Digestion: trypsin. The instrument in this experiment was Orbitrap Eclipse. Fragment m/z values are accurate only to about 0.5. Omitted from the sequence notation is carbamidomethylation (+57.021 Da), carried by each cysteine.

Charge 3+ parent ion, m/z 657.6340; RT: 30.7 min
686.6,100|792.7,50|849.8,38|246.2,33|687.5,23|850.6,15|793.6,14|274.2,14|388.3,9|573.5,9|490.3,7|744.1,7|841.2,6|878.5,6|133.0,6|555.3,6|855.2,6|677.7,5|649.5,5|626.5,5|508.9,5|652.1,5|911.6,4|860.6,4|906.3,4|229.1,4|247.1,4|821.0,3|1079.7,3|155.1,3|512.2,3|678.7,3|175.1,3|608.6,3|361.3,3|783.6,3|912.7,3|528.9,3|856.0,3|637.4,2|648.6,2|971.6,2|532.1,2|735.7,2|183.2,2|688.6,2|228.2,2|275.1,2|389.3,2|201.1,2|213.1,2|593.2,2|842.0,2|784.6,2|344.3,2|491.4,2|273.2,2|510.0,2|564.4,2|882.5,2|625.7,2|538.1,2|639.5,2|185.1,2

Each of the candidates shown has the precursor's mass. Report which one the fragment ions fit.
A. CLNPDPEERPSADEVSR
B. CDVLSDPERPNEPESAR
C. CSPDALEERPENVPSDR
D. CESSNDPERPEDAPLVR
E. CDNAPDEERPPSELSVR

CLNPDPEERPSADEVSR, candidate A.

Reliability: 99%
Assigned peaks:
133.0  a1
175.1  y1
246.2  a2
274.2  b2
361.3  y3
388.3  b3
389.3  b3 M+1
490.3  y4
491.4  y4 M+1
508.9  y9^2
573.5  y10^2
686.6  y12^2
744.1  y13^2
792.7  y14^2
849.8  y15^2
860.6  y8